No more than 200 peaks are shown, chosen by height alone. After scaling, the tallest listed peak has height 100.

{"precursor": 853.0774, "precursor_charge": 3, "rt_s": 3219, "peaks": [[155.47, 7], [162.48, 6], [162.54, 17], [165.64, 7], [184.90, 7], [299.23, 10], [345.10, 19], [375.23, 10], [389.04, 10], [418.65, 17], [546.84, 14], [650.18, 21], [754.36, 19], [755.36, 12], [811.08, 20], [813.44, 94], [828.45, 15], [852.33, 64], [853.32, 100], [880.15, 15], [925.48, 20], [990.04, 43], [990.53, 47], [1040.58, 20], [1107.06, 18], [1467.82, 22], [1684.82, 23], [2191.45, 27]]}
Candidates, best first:
- DNDM(ox)SPSNNVVSIQVQPTENKPK [60%]
What each peak is: 345.10 b3, 813.44 y7, 990.04 y18++, 1040.58 y9, 1107.06 y20++, 1467.82 y13

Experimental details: Species sampled: Carassius carassius. Sample details: material: brain; extract: phosphopeptides (TiO2 enrichment). The proteins were cleaved with trypsin. Instrument for these spectra: Q Exactive.